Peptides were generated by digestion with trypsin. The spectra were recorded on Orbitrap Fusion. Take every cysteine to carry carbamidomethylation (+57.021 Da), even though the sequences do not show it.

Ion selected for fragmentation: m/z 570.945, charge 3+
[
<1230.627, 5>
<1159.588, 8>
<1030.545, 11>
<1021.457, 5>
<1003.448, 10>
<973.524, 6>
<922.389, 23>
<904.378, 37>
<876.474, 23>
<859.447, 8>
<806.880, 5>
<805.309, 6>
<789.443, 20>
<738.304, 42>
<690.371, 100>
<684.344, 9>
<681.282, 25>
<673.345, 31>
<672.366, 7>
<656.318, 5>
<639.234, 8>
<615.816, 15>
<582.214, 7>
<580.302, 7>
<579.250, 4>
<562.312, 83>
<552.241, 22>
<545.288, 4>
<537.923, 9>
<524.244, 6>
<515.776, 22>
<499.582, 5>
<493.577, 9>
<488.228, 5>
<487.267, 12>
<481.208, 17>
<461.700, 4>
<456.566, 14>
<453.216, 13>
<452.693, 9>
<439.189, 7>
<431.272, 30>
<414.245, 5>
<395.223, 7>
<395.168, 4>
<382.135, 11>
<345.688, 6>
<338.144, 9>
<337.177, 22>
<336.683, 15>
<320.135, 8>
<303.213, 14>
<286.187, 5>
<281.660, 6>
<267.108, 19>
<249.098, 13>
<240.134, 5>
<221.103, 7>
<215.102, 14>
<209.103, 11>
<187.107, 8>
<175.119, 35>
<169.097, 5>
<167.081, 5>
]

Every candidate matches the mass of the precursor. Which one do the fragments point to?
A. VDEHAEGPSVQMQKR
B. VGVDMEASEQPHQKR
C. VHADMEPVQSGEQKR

Option A. Matched b and y ion counts: 27 for A, 3 for B and 3 for C.

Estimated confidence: confident
Fragment ions:
y1	175.119
y2	303.213
y3	431.272
y4	562.312
y4++	281.660
y5	690.371
y5++	345.688
y6	789.443
y6++	395.223
y7	876.474
y8	973.524
y8++	487.267
y9	1030.545
y9++	515.776
y10	1159.588
y10++	580.302
y11	1230.627
y11++	615.816
y12++	684.344
y12+++	456.566
y13+++	499.582
y14+++	537.923
b2	215.102
b4	481.208
b5	552.241
b6	681.282
b7	738.304
b9	922.389
b9++	461.700
b10	1021.457
y2-NH3	286.187
y3-NH3	414.245
y4-NH3	545.288
y5-NH3	673.345
y5-NH3++	337.177
y7-NH3	859.447
b9-H2O	904.378
b9-H2O++	452.693
b10-H2O	1003.448
a2	187.107
a5	524.244
HA internal	209.103
EH-H2O internal	249.098
EH internal	267.108
EHA-H2O internal	320.135
EHA internal	338.144
DEH internal	382.135
HAEG internal	395.168